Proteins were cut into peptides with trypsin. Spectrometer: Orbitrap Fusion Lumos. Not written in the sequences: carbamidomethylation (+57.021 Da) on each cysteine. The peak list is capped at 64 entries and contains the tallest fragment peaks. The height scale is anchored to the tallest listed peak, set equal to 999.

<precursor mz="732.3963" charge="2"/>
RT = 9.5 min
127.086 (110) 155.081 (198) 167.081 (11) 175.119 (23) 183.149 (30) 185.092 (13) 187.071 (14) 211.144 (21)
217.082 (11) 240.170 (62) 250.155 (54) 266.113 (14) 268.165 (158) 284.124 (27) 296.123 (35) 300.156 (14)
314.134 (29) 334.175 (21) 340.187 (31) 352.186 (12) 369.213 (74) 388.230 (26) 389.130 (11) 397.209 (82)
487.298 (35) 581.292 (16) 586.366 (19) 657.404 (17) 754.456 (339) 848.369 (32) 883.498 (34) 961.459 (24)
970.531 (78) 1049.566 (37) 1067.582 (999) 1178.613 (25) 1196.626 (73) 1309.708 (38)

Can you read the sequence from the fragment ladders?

For precursor m/z 732.3963 and charge 2+: neutral mass 1462.778 Da.

Here is the y series, read from the C-terminus and starting from water plus a proton (19.018):
y1 175.119: +156.101 = R
y ion 388.230: +213.111 = a gap, perhaps G + R, or N + V
y ion 487.298: +99.068 = V
y ion 586.366: +99.068 = V
y ion 657.404: +71.038 = A
y ion 754.456: +97.052 = P
y ion 883.498: +129.042 = E
y ion 970.531: +87.033 = S
y ion 1067.582: +97.051 = P
y ion 1196.626: +129.044 = E
y ion 1309.708: +113.082 = L/I
From: last y ion; to: whole peptide (MH+); difference: 154.08 = a gap, perhaps G + P

b series (read from the N-terminus; start 1.007, a proton):
b2 155.081: +154.074 = a gap, perhaps G + P
b3 268.165: +113.084 = L/I
b4 397.209: +129.044 = E
b6 581.292: +184.083 = a gap, perhaps P + S

Together the steps give (154.074 Da)LEPSEPAVV(213.111 Da)R, with each open stretch written as its mass. Mass does not tell L from I, so L stands for either.

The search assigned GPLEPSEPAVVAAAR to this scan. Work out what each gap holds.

154.074 Da is GP, whose residues add up to 154.074.
213.111 Da is AAA, whose residues add up to 213.111.
Calculated mass 1462.778 Da; observed 1462.778 Da.

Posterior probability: 99%
Matched peaks:
  127.086 a2
  155.081 b2
  167.081 int PS-H2O
  175.119 y1
  183.149 int PL-CO
  185.092 int PS
  211.144 int PL
  217.082 int SE
  240.170 a3
  250.155 b3-H2O
  268.165 b3
  296.123 int EPS-H2O
  314.134 int EPS
  340.187 int PLE
  369.213 a4
  388.230 y4
  397.209 b4
  487.298 y5
  581.292 b6
  586.366 y6
  657.404 y7
  754.456 y8
  883.498 y9
  970.531 y10
  1049.566 y11-H2O
  1067.582 y11
  1178.613 y12-H2O
  1196.626 y12
  1309.708 y13